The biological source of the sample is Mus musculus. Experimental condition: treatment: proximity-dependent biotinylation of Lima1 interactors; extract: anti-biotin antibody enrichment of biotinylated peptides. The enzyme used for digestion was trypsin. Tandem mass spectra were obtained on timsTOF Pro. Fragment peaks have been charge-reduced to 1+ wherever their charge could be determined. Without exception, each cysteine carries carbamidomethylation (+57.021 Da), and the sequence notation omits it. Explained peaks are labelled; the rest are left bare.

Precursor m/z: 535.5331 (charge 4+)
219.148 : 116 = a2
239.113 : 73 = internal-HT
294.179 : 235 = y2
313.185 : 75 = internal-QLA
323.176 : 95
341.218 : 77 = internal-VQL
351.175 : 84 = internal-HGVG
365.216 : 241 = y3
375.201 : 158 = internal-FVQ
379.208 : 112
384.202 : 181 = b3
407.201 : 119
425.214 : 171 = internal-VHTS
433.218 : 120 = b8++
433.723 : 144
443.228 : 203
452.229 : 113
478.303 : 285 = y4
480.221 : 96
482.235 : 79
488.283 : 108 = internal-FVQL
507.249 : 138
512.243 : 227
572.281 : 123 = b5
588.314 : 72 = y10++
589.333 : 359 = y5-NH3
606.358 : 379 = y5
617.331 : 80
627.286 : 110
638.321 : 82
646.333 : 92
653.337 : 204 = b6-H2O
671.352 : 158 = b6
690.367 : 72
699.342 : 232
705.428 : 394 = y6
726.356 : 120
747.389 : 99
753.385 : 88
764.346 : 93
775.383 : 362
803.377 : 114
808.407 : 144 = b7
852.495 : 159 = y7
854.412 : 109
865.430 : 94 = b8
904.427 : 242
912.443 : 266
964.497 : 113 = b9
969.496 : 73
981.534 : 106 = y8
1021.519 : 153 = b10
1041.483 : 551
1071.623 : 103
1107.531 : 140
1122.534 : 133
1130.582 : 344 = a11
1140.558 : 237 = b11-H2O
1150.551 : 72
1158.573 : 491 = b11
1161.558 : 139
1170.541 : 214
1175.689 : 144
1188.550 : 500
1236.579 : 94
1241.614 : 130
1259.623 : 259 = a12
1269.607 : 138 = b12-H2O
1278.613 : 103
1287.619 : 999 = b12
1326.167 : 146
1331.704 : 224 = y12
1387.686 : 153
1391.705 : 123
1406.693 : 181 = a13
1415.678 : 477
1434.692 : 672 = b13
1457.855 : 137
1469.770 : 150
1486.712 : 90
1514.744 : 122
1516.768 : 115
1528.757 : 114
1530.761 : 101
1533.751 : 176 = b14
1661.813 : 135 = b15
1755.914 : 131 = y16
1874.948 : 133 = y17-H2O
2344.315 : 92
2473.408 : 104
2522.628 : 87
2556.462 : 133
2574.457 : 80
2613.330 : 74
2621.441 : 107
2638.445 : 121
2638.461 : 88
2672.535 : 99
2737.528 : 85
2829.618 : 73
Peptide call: FVHTSVHGVGHEFVQLAFK
Match probability: 0.99
Also possible: n/a
Molecular formula: C101H147N27O25; Cleavages seen: 14 of 18; Protein: Phosphopentomutase (Pgm2, Q7TSV4); Precursor neutral mass: 2138.103 Da; Residues the ladder does not order: F1-H3, T4-S5, F18-K19